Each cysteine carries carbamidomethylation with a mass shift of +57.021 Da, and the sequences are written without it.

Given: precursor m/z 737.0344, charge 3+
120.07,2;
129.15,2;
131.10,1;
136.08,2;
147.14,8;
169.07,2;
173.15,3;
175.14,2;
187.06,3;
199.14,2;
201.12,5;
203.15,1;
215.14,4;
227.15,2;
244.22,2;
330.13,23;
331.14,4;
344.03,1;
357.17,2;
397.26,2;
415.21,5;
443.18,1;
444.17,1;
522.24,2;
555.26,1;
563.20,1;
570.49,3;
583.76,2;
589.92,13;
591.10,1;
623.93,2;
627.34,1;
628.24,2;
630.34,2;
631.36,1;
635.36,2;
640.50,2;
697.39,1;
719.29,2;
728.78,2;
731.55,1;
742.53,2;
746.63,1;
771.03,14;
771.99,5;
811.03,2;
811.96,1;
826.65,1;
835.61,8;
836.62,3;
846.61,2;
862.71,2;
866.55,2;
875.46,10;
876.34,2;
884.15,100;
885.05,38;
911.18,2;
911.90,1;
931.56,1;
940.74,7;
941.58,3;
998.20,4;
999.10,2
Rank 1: VDDLPEGTQDRFNSLFSLR - confident, 99%
Modified residues: none; Precursor mass error: +0.1 ppm; Intensity explained: 55%; Bond coverage: 5 of 18; Source protein: Sister chromatid cohesion protein DCC1 (DSCC1, Q14AI0); Protein's organism: Mus musculus
Peaks accounted for:
120.07,2 none;
129.15,2 none;
131.10,1 none;
136.08,2 none;
147.14,8 none;
169.07,2 none;
173.15,3 none;
175.14,2 none;
187.06,3 a2;
199.14,2 none;
201.12,5 none;
203.15,1 none;
215.14,4 b2;
227.15,2 none;
244.22,2 none;
330.13,23 b3;
331.14,4 none;
344.03,1 none;
357.17,2 none;
397.26,2 none;
415.21,5 a4;
443.18,1 none;
444.17,1 none;
522.24,2 none;
555.26,1 none;
563.20,1 none;
570.49,3 y9^2+;
583.76,2 none;
589.92,13 y15^3+;
591.10,1 none;
623.93,2 none;
627.34,1 none;
628.24,2 none;
630.34,2 none;
631.36,1 none;
635.36,2 none;
640.50,2 none;
697.39,1 none;
719.29,2 none;
728.78,2 none;
731.55,1 none;
742.53,2 none;
746.63,1 none;
771.03,14 y13^2+;
771.99,5 none;
811.03,2 none;
811.96,1 none;
826.65,1 none;
835.61,8 y14^2+ or b15-H2O^2+;
836.62,3 none;
846.61,2 none;
862.71,2 none;
866.55,2 none;
875.46,10 none;
876.34,2 none;
884.15,100 y15^2+;
885.05,38 none;
911.18,2 none;
911.90,1 none;
931.56,1 none;
940.74,7 y16^2+;
941.58,3 none;
998.20,4 y17^2+;
999.10,2 none

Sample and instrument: Derived from Mus musculus. Sample conditions: material: foetal testis; time: embryonic day 16.5; genotype: Spocd1 HA-tagged (Spocd1HA/+); treatment: benzonase; extract: anti-HA immunoprecipitation. The peptides come from proteins digested with trypsin. The spectra come from Orbitrap Fusion Lumos, and fragmentation was by HCD. The fragment scans are low resolution (about ±0.5 m/z).